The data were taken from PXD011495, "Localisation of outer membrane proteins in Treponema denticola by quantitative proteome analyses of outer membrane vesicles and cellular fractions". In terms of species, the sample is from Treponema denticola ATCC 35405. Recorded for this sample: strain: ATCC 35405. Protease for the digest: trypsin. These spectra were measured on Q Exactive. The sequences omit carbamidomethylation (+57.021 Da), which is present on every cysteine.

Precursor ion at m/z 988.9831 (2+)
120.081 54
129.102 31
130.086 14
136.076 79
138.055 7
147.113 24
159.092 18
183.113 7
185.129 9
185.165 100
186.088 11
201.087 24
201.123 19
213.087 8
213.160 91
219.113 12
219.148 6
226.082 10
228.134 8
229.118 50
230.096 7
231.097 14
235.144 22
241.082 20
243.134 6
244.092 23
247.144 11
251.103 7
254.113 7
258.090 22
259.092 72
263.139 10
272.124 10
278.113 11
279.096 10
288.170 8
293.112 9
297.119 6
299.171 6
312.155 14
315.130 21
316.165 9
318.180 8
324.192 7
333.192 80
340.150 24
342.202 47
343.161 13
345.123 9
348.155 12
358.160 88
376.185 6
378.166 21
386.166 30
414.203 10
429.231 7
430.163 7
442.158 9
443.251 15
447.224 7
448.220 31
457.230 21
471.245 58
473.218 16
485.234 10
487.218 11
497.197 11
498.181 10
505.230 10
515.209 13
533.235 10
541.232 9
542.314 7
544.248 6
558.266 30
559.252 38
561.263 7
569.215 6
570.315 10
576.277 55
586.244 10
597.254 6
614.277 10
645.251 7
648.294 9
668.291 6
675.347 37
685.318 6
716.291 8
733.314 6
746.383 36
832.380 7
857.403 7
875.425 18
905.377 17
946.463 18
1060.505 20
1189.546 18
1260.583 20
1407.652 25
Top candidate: IVEEVFAENAEAVQDWK
Chance of being right: 99%
Backbone bonds with an ion: 15 of 16
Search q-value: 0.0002
Source protein: Aspartyl/glutamyl-tRNA(Asn/Gln) amidotransferase subunit B (gatB, P61348)
Position in protein: 440-456
Species: Treponema denticola
Precursor neutral mass: 1975.952 Da
Order not fixed by the main ion series: I1-V2
Fragment ions: 147.113 [y1], 333.192 [y2], 448.220 [y3], 576.277 [y4], 675.347 [y5], 746.383 [y6], 875.425 [y7], 946.463 [y8], 1060.505 [y9], 1189.546 [y10], 1260.583 [y11], 1407.652 [y12], 213.160 [b2], 342.202 [b3], 471.245 [b4], 570.315 [b5], 129.102 [y1-H2O], 130.086 [y1-NH3], 316.165 [y2-NH3], 558.266 [y4-H2O], 559.252 [y4-NH3], 324.192 [b3-H2O], 185.165 [a2], 443.251 [a4], 542.314 [a5], 186.088 [int(NA)], 201.087 [int(AE)], 201.123 [int(VE-CO)], 219.113 [int(FA)], 219.148 [int(VF-CO)], 226.082 [int(EN-H2O)], 228.134 [int(VQ)], 229.118 [int(VE)], 231.097 [int(EE-CO)], 241.082 [int(EE-H2O)], 244.092 [int(EN)], 247.144 [int(VF)], 254.113 [int(AEA-H2O)], 259.092 [int(EE)], 272.124 [int(AEA)], 297.119 [int(AEN-H2O)], 299.171 [int(AVQ)], 315.130 [int(AEN)], 318.180 [int(VFA)], 340.150 [int(VEE-H2O)], 343.161 [int(VQD)], 348.155 [int(FAE)], 358.160 [int(VEE)], 376.185 [int(EVF)], 386.166 [int(AENA)], 447.224 [int(EVFA)], 457.230 [int(VEEV)], 505.230 [int(EEVF)], 120.081 [Imm-F], 159.092 [Imm-W]